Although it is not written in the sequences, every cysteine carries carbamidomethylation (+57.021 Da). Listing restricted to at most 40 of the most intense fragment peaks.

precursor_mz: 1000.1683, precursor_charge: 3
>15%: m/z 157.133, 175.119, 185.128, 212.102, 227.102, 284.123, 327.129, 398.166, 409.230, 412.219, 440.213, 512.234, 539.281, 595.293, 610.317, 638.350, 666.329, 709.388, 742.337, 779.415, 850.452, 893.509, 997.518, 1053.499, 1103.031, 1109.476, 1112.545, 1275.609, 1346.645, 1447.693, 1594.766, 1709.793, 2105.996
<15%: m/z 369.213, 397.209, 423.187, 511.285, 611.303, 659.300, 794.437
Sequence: ALAPNDLVVPEGLDFTAYDFALAGEPHR (0.99)
Mods: none
Molecular formula: C137H204N34O42
Calculated monoisotopic mass: 2997.4872 Da
Bond coverage: 16 of 27
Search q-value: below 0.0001
Organism: Ruegeria pomeroyi
Residues whose order the peaks leave open: A1-L2, A3-V8, P10-L13, G24-E25, P26-H27
Fragment assignments:
a2: 157.133
y1: 175.119
b2: 185.128
int PN: 212.102
int PE: 227.102
int PEG: 284.123
int PND: 327.129
int PEGL: 397.209
int APND: 398.166
y3: 409.230
int PNDL: 440.213
int PEGLD: 512.234
int PNDLV: 539.281
y5: 595.293
int PNDLVV: 638.350
int PEGLDF: 659.300
y6: 666.329
y7: 779.415
b8: 794.437
y8: 850.452
b9: 893.509
y9: 997.518
y19++: 1053.499
y20++: 1103.031
y10: 1112.545
y11: 1275.609
y12: 1346.645
y13: 1447.693
y14: 1594.766
y15: 1709.793
y19: 2105.996

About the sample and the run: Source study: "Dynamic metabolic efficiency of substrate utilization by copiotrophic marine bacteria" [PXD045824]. The study covers Alteromonas macleodii and Ruegeria pomeroyi DSS-3. Experimental condition: strain: DSS-3; material: cells; medium: acetate. The proteins had been digested by trypsin. Measured on Orbitrap Fusion.